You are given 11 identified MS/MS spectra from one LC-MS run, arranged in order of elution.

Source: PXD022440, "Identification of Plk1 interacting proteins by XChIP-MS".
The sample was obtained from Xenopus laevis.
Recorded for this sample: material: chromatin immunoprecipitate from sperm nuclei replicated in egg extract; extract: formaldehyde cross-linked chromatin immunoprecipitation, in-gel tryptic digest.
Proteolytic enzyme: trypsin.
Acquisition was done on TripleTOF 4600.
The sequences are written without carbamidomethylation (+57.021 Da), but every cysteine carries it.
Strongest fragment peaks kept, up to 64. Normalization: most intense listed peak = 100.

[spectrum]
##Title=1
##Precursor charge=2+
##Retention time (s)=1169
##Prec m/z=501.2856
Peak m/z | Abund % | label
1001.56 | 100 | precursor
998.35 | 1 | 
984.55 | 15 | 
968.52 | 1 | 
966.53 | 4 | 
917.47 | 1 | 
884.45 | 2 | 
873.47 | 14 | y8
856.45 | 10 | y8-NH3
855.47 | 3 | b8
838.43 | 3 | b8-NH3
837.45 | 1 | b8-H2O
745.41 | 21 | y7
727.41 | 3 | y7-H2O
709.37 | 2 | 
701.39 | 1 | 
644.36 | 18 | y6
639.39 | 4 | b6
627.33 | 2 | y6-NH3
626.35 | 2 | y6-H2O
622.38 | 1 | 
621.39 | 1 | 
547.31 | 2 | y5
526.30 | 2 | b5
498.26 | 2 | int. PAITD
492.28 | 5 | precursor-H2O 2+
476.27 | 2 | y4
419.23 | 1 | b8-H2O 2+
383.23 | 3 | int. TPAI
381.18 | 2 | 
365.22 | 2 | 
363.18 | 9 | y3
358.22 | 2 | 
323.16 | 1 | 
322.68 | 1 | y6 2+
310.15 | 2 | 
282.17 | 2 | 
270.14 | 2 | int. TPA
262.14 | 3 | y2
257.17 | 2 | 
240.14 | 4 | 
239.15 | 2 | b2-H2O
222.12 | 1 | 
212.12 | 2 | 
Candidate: KQTPAITDK
Confidence: 0.99
Mods: none | Mass error: +1.3 ppm | Protein: Up-regulated during skeletal muscle growth protein 5 (XELAEV_18003917mg, A0AAF6DMB0) | Precursor neutral mass: 1000.557 Da

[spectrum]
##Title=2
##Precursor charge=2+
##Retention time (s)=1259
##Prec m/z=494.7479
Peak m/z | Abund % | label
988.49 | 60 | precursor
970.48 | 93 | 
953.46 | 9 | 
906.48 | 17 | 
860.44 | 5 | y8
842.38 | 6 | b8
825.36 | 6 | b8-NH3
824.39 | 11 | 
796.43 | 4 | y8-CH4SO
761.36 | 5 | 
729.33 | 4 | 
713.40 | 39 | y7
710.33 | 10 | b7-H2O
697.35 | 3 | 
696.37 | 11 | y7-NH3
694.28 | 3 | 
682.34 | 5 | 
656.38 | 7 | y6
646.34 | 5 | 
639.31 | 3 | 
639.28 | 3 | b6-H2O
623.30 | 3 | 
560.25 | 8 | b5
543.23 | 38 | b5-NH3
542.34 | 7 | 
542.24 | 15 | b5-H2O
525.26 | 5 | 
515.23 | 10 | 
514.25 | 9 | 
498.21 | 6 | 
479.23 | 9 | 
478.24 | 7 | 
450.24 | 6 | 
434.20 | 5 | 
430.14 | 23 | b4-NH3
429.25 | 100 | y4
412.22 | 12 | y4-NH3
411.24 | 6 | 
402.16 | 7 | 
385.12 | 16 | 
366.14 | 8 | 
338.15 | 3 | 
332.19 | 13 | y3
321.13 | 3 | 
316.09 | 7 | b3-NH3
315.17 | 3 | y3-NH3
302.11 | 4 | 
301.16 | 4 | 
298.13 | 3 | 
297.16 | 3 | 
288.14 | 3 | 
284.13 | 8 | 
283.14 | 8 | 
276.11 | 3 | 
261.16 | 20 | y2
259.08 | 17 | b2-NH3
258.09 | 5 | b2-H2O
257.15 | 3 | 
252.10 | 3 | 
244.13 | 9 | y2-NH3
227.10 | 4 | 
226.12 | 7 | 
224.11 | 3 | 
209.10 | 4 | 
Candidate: QM[Oxidation]GNIPANK
Confidence: 0.99
Mods: oxidation on M2 | Mass error: +0.5 ppm | Precursor neutral mass: 987.481 Da

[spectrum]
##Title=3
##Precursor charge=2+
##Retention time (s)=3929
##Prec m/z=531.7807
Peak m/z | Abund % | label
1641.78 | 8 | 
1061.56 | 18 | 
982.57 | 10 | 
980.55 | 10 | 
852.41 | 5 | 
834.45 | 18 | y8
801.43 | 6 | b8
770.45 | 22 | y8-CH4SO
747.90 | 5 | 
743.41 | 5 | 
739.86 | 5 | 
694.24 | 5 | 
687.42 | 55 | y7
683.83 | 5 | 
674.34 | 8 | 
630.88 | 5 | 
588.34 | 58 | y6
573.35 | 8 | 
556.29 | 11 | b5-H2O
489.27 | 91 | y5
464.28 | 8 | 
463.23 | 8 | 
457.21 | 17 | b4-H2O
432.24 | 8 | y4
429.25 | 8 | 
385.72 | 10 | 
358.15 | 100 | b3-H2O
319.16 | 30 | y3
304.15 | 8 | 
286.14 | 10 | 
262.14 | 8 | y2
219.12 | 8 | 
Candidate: EVM[Oxidation]VVGIGDK
Confidence: 0.99
Mods: oxidation on M3 | Mass error: +3.9 ppm | Precursor neutral mass: 1061.547 Da

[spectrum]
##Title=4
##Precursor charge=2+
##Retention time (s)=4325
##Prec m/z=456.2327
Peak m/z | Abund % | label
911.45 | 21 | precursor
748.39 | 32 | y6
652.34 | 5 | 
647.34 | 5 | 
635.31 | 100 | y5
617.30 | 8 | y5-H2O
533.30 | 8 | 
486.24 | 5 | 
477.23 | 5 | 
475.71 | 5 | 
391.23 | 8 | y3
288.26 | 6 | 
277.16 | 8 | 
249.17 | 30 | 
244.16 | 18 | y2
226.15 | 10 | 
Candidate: YLEDFPK
Confidence: 0.99
Mods: none | Mass error: +7.9 ppm | Precursor neutral mass: 910.451 Da

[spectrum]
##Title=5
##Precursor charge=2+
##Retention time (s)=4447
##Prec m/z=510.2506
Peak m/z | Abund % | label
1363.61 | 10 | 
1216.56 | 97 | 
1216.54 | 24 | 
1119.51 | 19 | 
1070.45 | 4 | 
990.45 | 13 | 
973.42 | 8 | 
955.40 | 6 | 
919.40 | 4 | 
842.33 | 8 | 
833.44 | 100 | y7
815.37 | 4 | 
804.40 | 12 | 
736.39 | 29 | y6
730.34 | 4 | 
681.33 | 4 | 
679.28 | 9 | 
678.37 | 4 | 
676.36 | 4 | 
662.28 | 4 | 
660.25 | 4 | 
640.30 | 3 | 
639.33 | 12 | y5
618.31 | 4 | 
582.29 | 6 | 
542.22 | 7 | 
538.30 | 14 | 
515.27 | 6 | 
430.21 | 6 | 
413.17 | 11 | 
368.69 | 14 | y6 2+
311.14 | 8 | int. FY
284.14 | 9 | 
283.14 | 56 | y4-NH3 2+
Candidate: DAPPGFYPR
Confidence: 0.90
Mods: none | Mass error: -0.6 ppm | Protein: MICOS complex subunit (apoo.L, Q6NUG2) | Precursor neutral mass: 1018.487 Da

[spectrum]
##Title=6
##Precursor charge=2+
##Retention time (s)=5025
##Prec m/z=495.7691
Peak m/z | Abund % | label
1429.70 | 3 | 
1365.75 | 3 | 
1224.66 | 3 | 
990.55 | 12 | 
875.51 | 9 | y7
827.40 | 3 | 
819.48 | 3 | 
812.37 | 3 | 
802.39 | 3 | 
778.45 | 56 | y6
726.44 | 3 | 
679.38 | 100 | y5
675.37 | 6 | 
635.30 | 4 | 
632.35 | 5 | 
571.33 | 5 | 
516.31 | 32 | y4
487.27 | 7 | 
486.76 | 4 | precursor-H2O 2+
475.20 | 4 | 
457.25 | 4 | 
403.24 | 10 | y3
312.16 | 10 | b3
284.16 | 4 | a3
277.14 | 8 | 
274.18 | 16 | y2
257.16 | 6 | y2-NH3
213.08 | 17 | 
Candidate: DPVYLEVR
Confidence: 0.99
Mods: none | Mass error: +5.5 ppm | Precursor neutral mass: 989.524 Da

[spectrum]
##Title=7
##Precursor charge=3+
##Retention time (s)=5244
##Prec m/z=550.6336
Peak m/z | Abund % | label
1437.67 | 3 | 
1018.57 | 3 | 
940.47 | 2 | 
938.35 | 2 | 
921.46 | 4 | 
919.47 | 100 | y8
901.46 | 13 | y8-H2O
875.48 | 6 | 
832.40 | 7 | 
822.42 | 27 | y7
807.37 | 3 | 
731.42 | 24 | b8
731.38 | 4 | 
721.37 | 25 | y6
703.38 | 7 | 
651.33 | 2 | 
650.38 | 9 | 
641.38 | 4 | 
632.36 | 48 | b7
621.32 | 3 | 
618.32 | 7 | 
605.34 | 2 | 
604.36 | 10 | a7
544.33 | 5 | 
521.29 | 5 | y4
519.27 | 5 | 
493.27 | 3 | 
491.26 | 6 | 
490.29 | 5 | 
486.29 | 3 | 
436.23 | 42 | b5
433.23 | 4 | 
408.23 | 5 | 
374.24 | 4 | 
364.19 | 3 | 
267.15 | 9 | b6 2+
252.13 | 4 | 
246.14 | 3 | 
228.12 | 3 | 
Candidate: HGGAIPVVPTAEFQAR
Confidence: 0.90
Mods: none | Mass error: +6.3 ppm | Precursor neutral mass: 1648.879 Da

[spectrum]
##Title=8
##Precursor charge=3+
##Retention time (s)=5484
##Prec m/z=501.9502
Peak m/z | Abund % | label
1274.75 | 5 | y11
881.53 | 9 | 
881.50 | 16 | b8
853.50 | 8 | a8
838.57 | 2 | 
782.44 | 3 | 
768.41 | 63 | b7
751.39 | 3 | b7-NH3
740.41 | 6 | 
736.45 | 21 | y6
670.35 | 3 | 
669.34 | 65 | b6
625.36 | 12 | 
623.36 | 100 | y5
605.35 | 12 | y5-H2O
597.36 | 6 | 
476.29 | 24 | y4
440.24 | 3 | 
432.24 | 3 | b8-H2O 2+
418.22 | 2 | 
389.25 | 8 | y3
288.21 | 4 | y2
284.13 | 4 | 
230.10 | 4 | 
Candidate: TQRPADVIFSTIR
Confidence: 0.99
Mods: none | Mass error: +5.5 ppm | Precursor neutral mass: 1502.829 Da

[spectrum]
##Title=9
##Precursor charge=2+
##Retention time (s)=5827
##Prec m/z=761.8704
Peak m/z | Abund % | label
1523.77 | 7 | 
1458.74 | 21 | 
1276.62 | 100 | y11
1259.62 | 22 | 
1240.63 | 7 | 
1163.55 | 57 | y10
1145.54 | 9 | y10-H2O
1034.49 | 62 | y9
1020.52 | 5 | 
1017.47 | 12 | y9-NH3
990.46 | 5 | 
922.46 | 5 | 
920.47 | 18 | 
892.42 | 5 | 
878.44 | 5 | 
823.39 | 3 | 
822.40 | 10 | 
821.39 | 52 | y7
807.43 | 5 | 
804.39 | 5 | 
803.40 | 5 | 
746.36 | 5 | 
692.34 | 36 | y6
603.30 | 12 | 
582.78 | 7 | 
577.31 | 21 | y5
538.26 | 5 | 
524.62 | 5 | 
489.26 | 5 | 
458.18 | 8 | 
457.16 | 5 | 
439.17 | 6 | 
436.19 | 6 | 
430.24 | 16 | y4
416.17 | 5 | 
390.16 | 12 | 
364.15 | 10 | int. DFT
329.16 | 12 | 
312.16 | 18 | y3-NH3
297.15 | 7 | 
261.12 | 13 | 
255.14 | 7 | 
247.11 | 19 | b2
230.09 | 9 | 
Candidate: VM[Oxidation]LENVEDFTGPR
Confidence: 0.99
Mods: oxidation on M2 | Mass error: +8.5 ppm | Precursor neutral mass: 1521.726 Da

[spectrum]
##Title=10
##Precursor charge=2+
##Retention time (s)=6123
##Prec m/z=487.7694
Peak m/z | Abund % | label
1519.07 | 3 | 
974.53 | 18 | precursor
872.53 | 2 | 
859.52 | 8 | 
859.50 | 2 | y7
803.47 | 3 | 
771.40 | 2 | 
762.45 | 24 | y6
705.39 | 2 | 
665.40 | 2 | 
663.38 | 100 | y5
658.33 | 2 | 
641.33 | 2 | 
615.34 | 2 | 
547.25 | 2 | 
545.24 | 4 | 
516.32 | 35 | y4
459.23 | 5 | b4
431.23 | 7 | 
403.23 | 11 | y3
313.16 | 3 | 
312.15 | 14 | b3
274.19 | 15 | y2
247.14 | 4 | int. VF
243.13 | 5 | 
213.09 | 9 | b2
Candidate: DPVFLEVR
Confidence: 0.99
Mods: none | Mass error: +1.0 ppm | Protein: Zona pellucida sperm-binding protein 4 (zp4.S, Q91673) | Precursor neutral mass: 973.524 Da

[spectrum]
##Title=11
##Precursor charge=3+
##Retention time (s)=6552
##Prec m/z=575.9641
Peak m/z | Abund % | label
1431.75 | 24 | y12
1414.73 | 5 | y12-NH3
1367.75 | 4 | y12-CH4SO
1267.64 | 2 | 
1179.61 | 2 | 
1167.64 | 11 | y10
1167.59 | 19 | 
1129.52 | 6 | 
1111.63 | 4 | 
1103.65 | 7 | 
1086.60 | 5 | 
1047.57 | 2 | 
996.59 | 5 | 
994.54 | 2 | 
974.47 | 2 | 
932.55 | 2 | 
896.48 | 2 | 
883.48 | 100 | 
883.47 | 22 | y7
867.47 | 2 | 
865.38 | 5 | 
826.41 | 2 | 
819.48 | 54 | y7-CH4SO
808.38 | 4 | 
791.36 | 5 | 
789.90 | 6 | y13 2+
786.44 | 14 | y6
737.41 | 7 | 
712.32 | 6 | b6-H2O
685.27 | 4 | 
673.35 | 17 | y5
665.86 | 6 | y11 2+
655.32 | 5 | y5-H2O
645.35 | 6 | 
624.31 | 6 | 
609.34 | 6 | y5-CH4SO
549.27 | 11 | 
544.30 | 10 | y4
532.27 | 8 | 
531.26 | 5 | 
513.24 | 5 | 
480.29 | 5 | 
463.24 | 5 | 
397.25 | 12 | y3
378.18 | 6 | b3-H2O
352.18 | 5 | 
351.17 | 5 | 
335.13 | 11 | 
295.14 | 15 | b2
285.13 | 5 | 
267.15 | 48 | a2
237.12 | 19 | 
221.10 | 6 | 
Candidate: FFTYGNLPLEM[Oxidation]HLK
Confidence: 0.99
Mods: oxidation on M11 | Mass error: +6.3 ppm | Precursor neutral mass: 1724.870 Da